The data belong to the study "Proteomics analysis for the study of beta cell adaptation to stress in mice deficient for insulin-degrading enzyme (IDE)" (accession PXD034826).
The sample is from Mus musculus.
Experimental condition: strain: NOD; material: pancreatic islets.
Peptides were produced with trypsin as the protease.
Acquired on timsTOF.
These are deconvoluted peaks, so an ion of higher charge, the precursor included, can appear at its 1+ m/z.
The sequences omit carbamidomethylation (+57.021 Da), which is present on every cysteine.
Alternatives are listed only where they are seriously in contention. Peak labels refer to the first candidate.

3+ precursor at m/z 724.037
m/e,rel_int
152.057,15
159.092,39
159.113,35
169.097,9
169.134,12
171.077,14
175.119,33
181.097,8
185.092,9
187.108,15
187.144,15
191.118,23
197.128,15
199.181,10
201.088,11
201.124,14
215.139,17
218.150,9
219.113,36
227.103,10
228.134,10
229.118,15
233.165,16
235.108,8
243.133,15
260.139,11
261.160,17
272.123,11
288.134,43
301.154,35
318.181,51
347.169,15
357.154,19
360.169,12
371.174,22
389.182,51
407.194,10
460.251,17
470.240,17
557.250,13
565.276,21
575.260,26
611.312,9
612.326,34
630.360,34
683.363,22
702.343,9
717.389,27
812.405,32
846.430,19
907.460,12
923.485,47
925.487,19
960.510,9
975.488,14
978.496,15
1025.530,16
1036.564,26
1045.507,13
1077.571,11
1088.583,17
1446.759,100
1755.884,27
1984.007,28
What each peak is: [(159.113, "a2"), (630.360, "y6"), (175.119, "y1"), (1984.007, "y18"), (717.389, "y7"), (1755.884, "y16"), (846.430, "y8"), (460.251, "y4"), (1025.530, "b9"), (347.169, "y3"), (187.108, "b2"), (975.488, "y9"), (169.097, "b2-H2O")]
Potential peptides:
1) SVIDLRPEDVAQ[Deamidated]ESGILGDR (prob. 0.98)
Modifications: deamidation on Q12
Elemental formula: C91H152N26O35
Intensity explained: 21%
Species: Mus musculus
Measured neutral mass: 2169.089 Da
Residues whose order the peaks leave open: S1-V2, I3-D4, L5-D9, V10-A11, G15-I16, G18-D19